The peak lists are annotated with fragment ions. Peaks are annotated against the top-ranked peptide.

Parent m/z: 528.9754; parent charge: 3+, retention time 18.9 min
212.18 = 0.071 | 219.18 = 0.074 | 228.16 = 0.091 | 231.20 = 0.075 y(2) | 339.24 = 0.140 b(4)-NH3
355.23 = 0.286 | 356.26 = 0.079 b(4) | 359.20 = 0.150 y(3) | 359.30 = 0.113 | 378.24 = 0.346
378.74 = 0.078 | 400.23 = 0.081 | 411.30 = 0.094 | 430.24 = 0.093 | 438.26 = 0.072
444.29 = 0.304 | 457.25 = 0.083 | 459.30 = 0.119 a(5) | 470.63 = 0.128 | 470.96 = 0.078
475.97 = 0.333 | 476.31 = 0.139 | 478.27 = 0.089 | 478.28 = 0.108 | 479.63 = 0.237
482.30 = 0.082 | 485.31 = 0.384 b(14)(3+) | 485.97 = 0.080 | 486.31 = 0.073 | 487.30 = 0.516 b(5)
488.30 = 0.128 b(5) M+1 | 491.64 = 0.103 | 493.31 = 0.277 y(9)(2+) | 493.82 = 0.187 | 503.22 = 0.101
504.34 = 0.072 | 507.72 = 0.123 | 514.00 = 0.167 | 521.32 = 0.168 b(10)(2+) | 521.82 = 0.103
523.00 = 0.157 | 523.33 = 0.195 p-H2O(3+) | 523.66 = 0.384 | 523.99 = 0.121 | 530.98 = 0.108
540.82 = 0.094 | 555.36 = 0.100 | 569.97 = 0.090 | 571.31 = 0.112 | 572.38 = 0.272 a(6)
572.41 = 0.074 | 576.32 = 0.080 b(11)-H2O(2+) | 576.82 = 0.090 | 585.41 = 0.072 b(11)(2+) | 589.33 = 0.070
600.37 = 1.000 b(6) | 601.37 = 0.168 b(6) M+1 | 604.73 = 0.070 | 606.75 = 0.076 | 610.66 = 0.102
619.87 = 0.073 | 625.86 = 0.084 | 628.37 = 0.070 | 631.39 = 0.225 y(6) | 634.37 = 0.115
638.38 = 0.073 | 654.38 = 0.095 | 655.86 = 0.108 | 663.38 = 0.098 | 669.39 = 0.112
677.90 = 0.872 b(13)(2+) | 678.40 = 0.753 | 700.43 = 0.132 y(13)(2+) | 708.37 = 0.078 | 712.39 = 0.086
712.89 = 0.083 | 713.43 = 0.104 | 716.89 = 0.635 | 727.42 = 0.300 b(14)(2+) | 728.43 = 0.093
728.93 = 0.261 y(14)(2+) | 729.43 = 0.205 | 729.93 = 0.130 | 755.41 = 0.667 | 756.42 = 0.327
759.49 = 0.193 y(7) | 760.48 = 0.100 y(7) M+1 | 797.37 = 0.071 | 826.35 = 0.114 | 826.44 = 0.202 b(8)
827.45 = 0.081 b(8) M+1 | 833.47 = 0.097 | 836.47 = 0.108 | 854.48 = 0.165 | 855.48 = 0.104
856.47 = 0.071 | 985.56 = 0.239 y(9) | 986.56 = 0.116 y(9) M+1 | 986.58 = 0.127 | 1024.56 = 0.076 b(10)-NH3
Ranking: {"KGGIMLPEKSQGKVL": 0.99}
Theoretical neutral mass: 1583.9069 Da
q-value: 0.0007
Source protein: 10 kDa heat shock protein, mitochondrial (HSPE1, P61604)
Taxon: Homo sapiens
Residues whose order the peaks leave open: G3-I4, P7-E8

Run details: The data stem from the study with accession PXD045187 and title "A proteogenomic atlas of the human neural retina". Sample from Homo sapiens. Proteolytic enzyme: chymotrypsin. MS/MS acquired on timsTOF Pro 2. Fragment tolerance: 0.5 m/z.